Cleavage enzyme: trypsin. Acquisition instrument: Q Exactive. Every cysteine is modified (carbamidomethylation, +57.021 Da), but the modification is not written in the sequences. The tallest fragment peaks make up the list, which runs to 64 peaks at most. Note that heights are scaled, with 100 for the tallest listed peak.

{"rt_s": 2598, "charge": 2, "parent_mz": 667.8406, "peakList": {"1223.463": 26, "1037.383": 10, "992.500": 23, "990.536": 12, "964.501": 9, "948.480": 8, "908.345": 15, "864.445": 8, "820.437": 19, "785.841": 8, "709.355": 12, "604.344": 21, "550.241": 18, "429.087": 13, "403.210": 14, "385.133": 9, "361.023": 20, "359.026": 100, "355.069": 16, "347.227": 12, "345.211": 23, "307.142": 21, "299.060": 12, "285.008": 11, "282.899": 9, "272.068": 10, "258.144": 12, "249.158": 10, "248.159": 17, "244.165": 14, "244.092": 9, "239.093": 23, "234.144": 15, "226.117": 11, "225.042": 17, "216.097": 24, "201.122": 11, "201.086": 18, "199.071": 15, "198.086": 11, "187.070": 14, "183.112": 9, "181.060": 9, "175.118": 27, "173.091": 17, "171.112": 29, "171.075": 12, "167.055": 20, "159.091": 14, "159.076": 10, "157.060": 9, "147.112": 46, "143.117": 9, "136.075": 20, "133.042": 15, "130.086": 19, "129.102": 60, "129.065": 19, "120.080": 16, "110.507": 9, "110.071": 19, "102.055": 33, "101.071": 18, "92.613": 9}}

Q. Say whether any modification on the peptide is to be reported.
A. Negative.

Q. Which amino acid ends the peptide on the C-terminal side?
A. K, lysine.

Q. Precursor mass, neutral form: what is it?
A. Neutral mass: 1333.667 Da; formula: (m/z − 1.00728) × 2.

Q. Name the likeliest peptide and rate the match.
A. TNEGLSSEAVISK
Confidence: high, 99%
Other contenders: none close

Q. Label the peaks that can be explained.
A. 102.055 is imm. E; 129.102 is y1-H2O; 130.086 is y1-NH3; 147.112 is y1; 198.086 is b2-H2O; 199.071 is b2-NH3; 216.097 is b2; 234.144 is y2; 347.227 is y3; 385.133 is b4-NH3; 820.437 is y8; 990.536 is y10

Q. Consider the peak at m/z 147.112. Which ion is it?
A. Ion: y1. m/z: 147.112. Corresponds to the last residue (K), charge 1+.

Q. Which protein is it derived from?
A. AT-rich interactive domain 4A (arid4a, A0A671TQL7), residues 70 to 82.